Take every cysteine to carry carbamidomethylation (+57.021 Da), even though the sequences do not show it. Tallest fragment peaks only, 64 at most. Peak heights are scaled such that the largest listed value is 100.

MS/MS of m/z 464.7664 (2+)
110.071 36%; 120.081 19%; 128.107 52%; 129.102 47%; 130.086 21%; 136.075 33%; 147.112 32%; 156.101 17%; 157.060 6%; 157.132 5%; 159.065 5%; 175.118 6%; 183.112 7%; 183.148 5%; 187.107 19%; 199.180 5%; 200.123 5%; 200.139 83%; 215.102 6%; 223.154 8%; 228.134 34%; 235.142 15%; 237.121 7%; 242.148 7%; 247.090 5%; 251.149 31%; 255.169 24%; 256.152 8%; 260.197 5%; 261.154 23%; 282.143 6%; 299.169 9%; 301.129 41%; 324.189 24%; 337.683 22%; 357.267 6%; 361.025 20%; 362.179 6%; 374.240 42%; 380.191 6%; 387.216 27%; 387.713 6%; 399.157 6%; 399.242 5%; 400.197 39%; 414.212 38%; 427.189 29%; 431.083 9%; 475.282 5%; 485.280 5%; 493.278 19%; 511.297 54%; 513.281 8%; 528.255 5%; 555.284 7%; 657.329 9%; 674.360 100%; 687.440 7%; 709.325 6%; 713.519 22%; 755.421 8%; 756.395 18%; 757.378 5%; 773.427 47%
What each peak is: 147.112 [y1 +K]; 261.154 [y2 +N]; 374.240 [y3 +L]; 511.297 [y4 +H]; 256.152 [y4^2]; 674.360 [y5 +Y]; 337.683 [y5^2]; 773.427 [y6 +V]; 387.216 [y6^2]; 156.101 [b1 +(+42.01)-L]; 255.169 [b2 +V]; 555.284 [b4 +YH]; 129.102 [y1-18]; 130.086 [y1-17]; 657.329 [y5-17]; 756.395 [y6-17]; 128.107 [a1]; 200.139 [int(LN-28)]; 223.154 [int(HL-28)]; 228.134 [int(LN)]; 251.149 [int(HL)]; 301.129 [int(YH)]; 400.197 [int(VYH)]; 414.212 [int(YHL)]; 513.281 [int(VYHL)]; 528.255 [int(YHLN)]; 110.071 [Imm-H]; 136.075 [Imm-Y]
Top candidate: (+42.01)-LVYHLNK (confidence 0.99)
Modified residues: acetylation on the N-terminus | Theoretical neutral mass: 927.5178 Da | Mass error: +0.5 ppm | Matched intensity: 73% | Measured neutral mass: 927.518 Da | Stretches of unproven order: none

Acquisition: Taxon: Homo sapiens. Digestion: trypsin. These are HCD spectra.